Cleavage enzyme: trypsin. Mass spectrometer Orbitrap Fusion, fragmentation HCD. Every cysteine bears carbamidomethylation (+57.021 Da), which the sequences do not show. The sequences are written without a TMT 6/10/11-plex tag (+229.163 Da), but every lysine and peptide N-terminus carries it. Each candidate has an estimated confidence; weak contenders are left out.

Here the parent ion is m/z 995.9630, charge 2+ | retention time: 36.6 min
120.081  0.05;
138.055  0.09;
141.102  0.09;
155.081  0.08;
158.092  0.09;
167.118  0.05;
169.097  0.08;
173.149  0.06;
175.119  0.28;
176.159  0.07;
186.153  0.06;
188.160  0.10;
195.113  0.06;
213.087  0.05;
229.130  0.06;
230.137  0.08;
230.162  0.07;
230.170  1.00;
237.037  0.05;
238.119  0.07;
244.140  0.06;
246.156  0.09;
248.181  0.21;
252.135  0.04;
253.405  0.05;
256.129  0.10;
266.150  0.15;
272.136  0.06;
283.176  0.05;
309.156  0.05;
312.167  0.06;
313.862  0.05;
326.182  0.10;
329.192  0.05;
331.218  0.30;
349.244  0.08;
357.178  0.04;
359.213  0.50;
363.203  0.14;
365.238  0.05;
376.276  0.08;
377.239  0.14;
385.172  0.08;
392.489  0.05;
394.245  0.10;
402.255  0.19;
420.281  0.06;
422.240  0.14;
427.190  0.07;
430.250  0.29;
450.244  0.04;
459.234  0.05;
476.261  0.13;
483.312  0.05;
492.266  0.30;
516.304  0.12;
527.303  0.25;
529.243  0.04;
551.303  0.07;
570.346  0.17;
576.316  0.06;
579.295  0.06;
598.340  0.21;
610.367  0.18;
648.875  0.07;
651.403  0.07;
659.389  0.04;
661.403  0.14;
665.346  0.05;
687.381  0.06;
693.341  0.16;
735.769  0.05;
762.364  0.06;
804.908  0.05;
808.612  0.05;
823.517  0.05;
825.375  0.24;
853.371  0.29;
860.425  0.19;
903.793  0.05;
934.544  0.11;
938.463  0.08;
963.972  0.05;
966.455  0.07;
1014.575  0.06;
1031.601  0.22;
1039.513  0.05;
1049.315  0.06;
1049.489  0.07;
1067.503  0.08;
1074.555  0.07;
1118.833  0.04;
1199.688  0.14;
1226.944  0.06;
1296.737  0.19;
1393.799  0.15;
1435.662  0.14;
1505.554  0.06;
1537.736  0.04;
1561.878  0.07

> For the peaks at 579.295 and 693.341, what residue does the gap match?
A gap of 114.046 fits asparagine (N), residue mass 114.043.

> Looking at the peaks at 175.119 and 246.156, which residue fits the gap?
Observed difference: 71.037. Matching residue: alanine (A). Residue mass: 71.037.

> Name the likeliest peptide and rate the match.
FDSNCITPGTEFM(+15.99)AR
Match probability: 99%

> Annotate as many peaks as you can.
* 120.081 = F immonium
* 158.092 = y(1)-NH3
* 175.119 = y(1)
* 229.130 = y(2)-NH3
* 230.170 = tag ion
* 246.156 = y(2)
* 329.192 = y(3)-CH4SO
* 349.244 = a(1)
* 377.239 = b(1)
* 476.261 = y(4)-CH4SO
* 492.266 = b(2)
* 551.303 = a(3)
* 579.295 = b(3)
* 665.346 = a(4)
* 693.341 = b(4)
* 825.375 = a(5)
* 853.371 = b(5)
* 860.425 = y(8)-CH4SO
* 938.463 = a(6)
* 966.455 = b(6)
* 1039.513 = a(7)
* 1049.489 = b(7)-H2O
* 1067.503 = b(7)
* 1074.555 = y(10)-CH4SO
* 1435.662 = y(13)-CH4SO

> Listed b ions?
b1, b2, b3, b4, b5, b6 and b7.

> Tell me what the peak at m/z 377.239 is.
The ion b(1) accounts for m/z 377.239: the first residue (F), charge 1+.

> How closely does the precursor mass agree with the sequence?
From the calculated m/z, 995.9636, an error of -0.6 ppm follows.